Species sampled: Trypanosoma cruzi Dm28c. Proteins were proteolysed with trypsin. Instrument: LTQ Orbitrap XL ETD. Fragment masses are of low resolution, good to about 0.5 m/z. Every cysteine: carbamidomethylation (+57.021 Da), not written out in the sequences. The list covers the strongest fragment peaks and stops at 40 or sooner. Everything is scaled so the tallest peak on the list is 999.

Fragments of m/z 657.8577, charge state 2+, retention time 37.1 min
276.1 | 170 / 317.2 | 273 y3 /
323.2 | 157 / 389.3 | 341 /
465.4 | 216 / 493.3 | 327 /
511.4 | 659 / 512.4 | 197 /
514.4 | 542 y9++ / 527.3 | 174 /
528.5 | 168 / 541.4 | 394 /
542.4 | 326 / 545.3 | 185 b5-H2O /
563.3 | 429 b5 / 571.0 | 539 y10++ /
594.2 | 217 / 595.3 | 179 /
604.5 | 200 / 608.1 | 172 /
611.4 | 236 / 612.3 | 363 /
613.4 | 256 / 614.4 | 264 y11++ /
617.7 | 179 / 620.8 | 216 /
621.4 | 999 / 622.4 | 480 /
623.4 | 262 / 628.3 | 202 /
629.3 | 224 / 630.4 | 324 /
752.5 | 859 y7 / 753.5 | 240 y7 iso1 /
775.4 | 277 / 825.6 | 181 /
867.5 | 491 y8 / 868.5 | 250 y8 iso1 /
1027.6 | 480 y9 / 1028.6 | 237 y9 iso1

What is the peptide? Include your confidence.
SSICDIPPKGLK, 99%

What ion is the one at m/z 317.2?
The ion at m/z 317.2 is y3, corresponding to the last 3 residues (GLK), charge 1+.

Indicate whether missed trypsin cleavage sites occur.
Cleavage was missed after K9, for a total of 1.

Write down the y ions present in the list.
y3, y7, y8, y9, y10 and y11.